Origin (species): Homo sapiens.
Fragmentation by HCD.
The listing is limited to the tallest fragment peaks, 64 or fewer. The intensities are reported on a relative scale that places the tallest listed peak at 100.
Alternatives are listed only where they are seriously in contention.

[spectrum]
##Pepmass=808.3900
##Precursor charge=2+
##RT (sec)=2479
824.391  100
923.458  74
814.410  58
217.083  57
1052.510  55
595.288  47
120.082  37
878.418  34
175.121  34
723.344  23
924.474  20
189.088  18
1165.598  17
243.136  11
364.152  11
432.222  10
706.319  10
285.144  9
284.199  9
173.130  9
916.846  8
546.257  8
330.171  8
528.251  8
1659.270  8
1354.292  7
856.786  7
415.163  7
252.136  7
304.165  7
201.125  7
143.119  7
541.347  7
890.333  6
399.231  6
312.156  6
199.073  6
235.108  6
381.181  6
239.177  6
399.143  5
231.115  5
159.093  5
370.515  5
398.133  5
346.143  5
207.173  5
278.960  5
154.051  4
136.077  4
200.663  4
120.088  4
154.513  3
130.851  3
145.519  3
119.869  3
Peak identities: {"immonium F": 120.08, "immonium Y": 136.08, "int. SL-CO": 173.13, "y1": 175.12, "a2": 189.09, "b2-H2O": 199.07, "int. SL": 201.13, "b2": 217.08, "int. FS": 235.11, "int. LE": 243.14, "y2": 304.17, "b3-H2O": 346.14, "b3": 364.15, "y3": 432.22, "b5-H2O": 546.26, "y4": 595.29, "y5-NH3": 706.32, "y5": 723.34, "y6": 824.39, "y7": 923.46, "y8": 1052.51, "y9": 1165.60}
Best candidate: SEFSLEVTQYQER
Estimated probability: 99%
Mass error: +8.0 ppm
Matched intensity: 65%
Cleavages seen: 11 of 12
Residues whose order the peaks leave open: S1-E2